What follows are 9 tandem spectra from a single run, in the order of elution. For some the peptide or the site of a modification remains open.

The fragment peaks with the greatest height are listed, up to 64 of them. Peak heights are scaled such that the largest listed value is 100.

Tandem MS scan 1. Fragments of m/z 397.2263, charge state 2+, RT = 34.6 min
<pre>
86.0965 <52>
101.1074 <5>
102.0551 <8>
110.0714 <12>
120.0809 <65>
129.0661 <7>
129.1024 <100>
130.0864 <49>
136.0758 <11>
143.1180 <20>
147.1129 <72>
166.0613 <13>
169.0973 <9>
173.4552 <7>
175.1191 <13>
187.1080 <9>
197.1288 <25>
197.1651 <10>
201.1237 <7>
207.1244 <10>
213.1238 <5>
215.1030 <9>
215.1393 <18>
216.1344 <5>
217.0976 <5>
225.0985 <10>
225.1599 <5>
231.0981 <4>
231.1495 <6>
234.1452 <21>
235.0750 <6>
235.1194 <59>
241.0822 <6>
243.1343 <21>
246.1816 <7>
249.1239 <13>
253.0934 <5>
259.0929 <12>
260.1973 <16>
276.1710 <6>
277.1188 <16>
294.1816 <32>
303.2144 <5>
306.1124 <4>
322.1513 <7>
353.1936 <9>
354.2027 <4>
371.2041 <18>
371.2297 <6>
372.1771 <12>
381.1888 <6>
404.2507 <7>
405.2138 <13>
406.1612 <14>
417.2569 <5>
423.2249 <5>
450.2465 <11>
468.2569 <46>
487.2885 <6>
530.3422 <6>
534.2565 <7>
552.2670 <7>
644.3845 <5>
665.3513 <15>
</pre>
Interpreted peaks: y(1) = 147.11; y(2) = 294.18; y(3) = 423.22; b(2) = 201.12; b(4) = 371.23; y(1)-H2O = 129.10; y(1)-NH3 = 130.09; y(2)-H2O = 276.17; y(3)-H2O = 405.21; immonium L/I = 86.10; immonium K = 101.11; immonium E = 102.06; immonium F = 120.08
Candidates:
1. LSGIEFK (60%)
2. none of these (40%)

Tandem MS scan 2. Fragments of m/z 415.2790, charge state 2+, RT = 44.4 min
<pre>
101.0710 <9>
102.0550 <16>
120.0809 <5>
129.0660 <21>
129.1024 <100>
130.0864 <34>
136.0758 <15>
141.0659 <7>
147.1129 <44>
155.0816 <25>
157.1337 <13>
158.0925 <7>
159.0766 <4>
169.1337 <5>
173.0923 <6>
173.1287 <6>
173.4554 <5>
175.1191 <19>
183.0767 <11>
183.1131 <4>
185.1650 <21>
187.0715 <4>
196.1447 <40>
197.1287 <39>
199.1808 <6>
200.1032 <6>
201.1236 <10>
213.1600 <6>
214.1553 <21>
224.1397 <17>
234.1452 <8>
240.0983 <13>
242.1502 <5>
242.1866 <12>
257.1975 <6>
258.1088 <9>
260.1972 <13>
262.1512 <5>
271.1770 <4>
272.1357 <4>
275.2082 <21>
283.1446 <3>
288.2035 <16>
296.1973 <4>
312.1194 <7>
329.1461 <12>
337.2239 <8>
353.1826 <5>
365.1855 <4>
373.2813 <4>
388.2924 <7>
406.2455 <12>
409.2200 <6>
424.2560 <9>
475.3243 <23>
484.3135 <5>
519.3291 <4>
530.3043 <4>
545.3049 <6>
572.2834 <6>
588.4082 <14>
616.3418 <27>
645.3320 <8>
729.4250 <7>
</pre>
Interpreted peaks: y(1) = 147.11; y(2) = 275.21; y(3) = 388.29; y(4) = 475.32; y(5) = 588.41; b(2) = 242.15; y(1)-H2O = 129.10; y(1)-NH3 = 130.09; y(2)-H2O = 257.20; b(2)-H2O = 224.14; b(3)-H2O = 337.22; b(4)-H2O = 424.26; a(1) = 101.07; a(2) = 214.16
Candidates:
1. QILSLKK (50%)
2. QLISLKK (50%)
Leucine and isoleucine cannot be told apart here.

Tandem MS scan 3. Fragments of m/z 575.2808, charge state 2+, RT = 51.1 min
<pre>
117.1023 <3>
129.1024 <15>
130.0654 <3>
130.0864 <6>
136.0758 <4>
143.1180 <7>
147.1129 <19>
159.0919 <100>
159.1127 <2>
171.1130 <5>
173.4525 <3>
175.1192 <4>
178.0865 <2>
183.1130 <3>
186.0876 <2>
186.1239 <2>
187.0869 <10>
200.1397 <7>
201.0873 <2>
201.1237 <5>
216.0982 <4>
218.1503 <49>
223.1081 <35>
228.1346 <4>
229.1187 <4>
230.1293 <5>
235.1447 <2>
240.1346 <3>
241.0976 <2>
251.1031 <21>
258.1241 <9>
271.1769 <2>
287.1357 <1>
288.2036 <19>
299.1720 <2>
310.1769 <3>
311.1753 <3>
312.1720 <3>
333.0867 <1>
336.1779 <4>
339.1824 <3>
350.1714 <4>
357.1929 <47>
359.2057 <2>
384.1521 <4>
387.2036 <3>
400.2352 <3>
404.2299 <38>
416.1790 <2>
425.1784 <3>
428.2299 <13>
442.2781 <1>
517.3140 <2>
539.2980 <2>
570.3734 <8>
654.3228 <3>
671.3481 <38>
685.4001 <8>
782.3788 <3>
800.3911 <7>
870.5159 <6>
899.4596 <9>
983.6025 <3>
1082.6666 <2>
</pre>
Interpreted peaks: y(1) = 175.12; y(2) = 288.20; y(6) = 671.35; y(6)++ = 336.18; y(7) = 800.39; y(8) = 899.46; b(2) = 251.10; b(3) = 350.17; y(2)-NH3 = 271.18; y(6)-NH3 = 654.32; y(7)-H2O = 782.38; a(2) = 223.11; internal-PGND = 384.15; immonium Y = 136.08
Candidates:
1. SYVEPGNDLR (99%)

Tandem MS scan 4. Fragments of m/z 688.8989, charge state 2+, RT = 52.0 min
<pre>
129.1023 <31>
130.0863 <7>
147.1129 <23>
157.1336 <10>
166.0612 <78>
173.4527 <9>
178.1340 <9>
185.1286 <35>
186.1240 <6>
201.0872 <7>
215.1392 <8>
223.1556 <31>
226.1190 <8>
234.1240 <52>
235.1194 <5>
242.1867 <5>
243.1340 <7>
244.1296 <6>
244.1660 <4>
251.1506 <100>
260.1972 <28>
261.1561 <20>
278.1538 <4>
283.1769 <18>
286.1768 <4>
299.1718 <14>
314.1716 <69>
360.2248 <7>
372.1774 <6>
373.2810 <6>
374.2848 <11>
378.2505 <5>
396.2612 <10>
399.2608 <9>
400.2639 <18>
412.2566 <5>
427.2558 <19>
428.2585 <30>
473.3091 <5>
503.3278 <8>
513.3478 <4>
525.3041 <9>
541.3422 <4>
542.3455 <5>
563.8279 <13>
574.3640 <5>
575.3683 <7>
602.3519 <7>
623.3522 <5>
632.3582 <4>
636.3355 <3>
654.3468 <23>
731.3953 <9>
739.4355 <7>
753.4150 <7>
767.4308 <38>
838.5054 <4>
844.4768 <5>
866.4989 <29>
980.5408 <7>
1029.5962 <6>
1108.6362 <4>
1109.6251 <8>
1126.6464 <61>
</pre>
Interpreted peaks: y(1) = 147.11; y(2) = 261.16; y(3) = 360.22; y(4) = 473.31; y(5) = 602.35; y(6) = 731.40; y(7) = 844.48; y(9) = 1029.60; y(10) = 1126.65; y(10)++ = 563.83; y(11)++ = 632.36; b(2) = 251.15; y(1)-H2O = 129.10; y(1)-NH3 = 130.09; y(2)-NH3 = 244.13; y(10)-H2O = 1108.64; y(10)-NH3 = 1109.63; y(11)-H2O++ = 623.35; a(2) = 223.16; internal-PGK = 283.18; internal-IEE = 372.18; internal-PGKI = 396.26; internal-PGKIE = 525.30; internal-PGKIEE = 654.35
Candidates:
1. IHPGKIEEIVNK (99%)

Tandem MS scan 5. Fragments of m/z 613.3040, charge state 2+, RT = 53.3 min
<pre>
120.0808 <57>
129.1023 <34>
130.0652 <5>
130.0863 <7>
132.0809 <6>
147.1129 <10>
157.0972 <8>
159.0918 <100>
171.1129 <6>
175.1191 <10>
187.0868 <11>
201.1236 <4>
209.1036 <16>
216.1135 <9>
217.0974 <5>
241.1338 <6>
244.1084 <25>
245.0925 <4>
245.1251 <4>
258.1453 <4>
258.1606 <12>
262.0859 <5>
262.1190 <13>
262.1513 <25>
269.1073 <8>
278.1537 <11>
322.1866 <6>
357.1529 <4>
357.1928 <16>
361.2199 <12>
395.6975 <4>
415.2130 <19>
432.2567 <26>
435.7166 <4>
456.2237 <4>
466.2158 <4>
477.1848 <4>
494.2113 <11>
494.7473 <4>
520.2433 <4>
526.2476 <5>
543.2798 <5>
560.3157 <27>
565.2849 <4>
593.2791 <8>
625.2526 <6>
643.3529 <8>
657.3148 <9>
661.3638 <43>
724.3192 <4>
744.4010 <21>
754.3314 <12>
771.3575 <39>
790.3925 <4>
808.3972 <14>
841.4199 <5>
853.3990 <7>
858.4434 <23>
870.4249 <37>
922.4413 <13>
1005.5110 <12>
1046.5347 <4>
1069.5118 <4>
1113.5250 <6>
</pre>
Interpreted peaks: y(1) = 175.12; y(2) = 262.15; y(3) = 361.22; y(4) = 432.26; y(5) = 560.32; y(6) = 661.36; y(7) = 808.40; y(8) = 922.44; y(9) = 1069.51; b(2) = 157.10; y(2)-NH3 = 245.13; y(6)-H2O = 643.35; y(7)-CH4SO = 744.40; y(7)-H2O = 790.39; y(7)-H2O++ = 395.70; y(8)-CH4SO = 858.44; y(9)-CH4SO = 1005.51; a(2) = 129.10; internal-AVS = 258.15; immonium F = 120.08
Candidates:
1. GVFNM[Oxidation]TQAVSR (99%)
Likely co-fragmented peptide: LGWVNNQHMK, 2+, precursor 613.81. Ions: y(1) = 147.11; b(2) = 171.11; y(2) = 278.15; b(3) = 357.19; y(3) = 415.21; y(5) = 657.31; y(6) = 771.36; y(7) = 870.42; y(9) = 1113.53

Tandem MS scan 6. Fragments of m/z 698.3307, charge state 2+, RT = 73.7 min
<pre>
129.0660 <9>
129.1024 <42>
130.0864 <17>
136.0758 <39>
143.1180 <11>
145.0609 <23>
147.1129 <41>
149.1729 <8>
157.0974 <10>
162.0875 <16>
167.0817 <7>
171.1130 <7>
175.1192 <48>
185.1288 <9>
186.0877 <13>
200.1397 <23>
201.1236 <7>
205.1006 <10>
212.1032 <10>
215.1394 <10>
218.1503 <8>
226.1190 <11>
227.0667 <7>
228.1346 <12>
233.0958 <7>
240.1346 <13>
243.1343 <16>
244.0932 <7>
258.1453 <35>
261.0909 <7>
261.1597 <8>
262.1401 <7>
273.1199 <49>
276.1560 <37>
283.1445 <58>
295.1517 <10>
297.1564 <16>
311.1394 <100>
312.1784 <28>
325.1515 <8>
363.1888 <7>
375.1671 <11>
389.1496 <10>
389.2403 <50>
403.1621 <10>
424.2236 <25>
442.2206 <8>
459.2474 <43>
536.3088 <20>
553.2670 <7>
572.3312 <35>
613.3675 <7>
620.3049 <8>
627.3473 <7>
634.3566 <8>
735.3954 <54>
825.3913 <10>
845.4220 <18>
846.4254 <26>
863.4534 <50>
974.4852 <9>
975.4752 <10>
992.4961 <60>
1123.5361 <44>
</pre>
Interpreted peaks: y(1) = 175.12; y(2) = 312.18; y(3) = 459.25; y(4) = 572.33; y(5) = 735.40; y(6) = 863.45; y(7) = 992.50; y(8) = 1123.54; b(2) = 145.06; b(3) = 273.12; y(2)-NH3 = 295.15; y(3)-NH3 = 442.22; y(6)-NH3 = 846.43; y(7)-H2O = 974.49; y(7)-NH3 = 975.48; y(8)-H2O++ = 553.27; internal-GQ = 186.09; internal-ME-CO = 233.10; internal-ME = 261.09; internal-LF = 261.16; internal-QME = 389.15; internal-YLF = 424.22; immonium Y = 136.08
Candidates:
1. SGQMEQYLFHR (99%)

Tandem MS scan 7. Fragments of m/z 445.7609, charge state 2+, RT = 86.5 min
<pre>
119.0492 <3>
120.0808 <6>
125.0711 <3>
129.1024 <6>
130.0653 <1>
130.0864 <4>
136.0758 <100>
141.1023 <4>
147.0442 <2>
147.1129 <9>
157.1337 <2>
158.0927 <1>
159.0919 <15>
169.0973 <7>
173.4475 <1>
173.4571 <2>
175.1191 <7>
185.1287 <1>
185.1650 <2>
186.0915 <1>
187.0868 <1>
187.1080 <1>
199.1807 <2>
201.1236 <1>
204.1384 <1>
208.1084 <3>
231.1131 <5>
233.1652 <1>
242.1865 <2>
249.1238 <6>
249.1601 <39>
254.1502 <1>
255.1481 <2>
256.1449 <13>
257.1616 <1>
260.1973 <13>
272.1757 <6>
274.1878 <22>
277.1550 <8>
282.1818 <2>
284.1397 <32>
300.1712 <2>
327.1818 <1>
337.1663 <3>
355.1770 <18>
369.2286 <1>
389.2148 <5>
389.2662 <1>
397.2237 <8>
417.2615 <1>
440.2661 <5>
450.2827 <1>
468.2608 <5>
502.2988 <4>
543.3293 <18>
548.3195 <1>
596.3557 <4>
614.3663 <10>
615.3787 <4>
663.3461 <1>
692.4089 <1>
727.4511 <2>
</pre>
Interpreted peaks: y(1) = 147.11; y(2) = 260.20; y(4) = 543.33; y(5) = 614.37; y(6) = 727.45; b(2) = 277.16; y(1)-H2O = 129.10; y(1)-NH3 = 130.09; y(2)-H2O = 242.19; a(2) = 249.16; internal-AP-CO = 141.10; internal-LA-CO = 157.13; internal-AP = 169.10; internal-LA = 185.13; internal-PW-CO = 256.14; internal-WI-CO = 272.18; internal-LAP = 282.18; internal-PW = 284.14; internal-WI = 300.17; internal-APW = 355.18; internal-PWI = 397.22; internal-LAPW = 468.26; immonium Y = 136.08; immonium W = 159.09
Candidates:
1. YLAPWIK (98%)

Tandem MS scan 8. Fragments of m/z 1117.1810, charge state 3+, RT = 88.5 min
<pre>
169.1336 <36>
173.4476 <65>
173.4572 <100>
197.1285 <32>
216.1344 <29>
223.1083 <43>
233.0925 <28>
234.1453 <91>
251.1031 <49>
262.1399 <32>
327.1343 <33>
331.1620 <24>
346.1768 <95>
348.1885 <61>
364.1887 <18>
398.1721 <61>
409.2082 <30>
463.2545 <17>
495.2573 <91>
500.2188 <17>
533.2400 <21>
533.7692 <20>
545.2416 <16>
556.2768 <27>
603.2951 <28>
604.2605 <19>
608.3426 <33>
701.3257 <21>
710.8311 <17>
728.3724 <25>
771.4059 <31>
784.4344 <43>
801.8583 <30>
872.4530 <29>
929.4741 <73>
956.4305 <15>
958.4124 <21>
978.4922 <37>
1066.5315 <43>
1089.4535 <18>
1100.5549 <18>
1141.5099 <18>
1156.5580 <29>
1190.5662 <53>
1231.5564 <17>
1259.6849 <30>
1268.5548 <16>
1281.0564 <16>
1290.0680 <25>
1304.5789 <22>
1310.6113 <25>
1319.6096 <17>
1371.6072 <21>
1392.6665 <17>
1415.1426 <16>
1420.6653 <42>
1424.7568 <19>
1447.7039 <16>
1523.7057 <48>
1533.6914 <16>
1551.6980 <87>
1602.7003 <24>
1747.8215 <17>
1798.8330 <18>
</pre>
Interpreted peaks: y(2) = 234.15; y(3) = 348.19; y(4) = 495.26; y(5) = 608.34; y(6) = 771.41; y(7) = 872.45; y(8) = 929.47; y(9) = 1066.53; y(9)++ = 533.77; y(11) = 1310.61; y(13) = 1602.70; y(13)++ = 801.86; y(15) = 1798.83; b(2) = 251.10; b(3) = 364.19; b(4) = 463.25; b(8) = 978.49; b(10) = 1190.57; b(11) = 1319.61; b(12) = 1420.67; b(12)++ = 710.83; b(13) = 1551.70; b(15) = 1747.82; b(22)++ = 1290.07; b(23)++ = 1371.61; y(2)-H2O = 216.13; y(3)-NH3 = 331.16; y(16)-H2O++ = 956.43; b(2)-H2O = 233.09; b(3)-H2O = 346.18; b(13)-H2O = 1533.69; b(22)-H2O++ = 1281.06; a(2) = 223.11; a(12) = 1392.67; a(13) = 1523.71; internal-PV-CO = 169.13; internal-PV = 197.13; internal-PVYED = 604.26
Candidates:
1. YSLVEETRPDETMPVYEDEHGTYIFNSK (99%)

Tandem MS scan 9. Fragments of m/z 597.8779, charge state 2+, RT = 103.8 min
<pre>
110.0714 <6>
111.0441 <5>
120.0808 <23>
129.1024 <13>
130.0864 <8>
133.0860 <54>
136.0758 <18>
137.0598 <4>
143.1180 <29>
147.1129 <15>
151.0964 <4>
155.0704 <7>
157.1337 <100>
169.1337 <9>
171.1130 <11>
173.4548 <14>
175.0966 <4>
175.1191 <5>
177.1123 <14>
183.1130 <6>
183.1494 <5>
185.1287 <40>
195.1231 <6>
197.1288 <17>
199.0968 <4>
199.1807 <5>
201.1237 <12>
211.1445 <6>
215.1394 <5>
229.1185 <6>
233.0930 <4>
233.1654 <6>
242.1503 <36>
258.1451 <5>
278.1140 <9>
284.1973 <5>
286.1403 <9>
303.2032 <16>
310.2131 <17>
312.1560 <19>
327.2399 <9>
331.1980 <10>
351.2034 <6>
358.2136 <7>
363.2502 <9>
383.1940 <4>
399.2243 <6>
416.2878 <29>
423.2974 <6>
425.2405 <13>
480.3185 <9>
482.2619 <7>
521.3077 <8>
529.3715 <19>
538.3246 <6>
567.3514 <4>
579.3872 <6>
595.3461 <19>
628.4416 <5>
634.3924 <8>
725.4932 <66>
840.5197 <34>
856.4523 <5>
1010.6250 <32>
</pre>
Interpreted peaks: y(1) = 147.11; y(3) = 303.20; y(4) = 416.29; y(5) = 529.37; y(6) = 628.44; y(7) = 725.49; y(7)++ = 363.25; y(8) = 840.52; y(10) = 1010.63; b(2) = 185.13; b(3) = 242.15; y(1)-H2O = 129.10; y(1)-NH3 = 130.09; a(2) = 157.13; internal-LG-CO = 143.12; internal-PV-CO = 169.13; internal-LG = 171.11; internal-PV = 197.13; internal-ID-CO = 201.12; internal-ID = 229.12; internal-LGI = 284.20; internal-GID = 286.14; internal-PVI = 310.21; internal-DPV = 312.16; internal-GIDP = 383.19; internal-LGID = 399.22; internal-PVIL = 423.30; internal-IDPV = 425.24; internal-PVILG = 480.32; internal-PVILGV = 579.39
Candidates:
1. ALGIDPVILGVK (99%)

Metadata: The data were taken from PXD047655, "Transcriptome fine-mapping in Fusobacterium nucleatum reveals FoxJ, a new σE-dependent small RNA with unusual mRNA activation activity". The sample analysed here came from Fusobacterium nucleatum subsp. nucleatum ATCC 23726. Sample details: strain: ATCC 23726; material: cells; genome: NZ_CP028109.1. Digestion enzyme: trypsin. The instrument was Orbitrap Fusion, and the fragmentation method was HCD.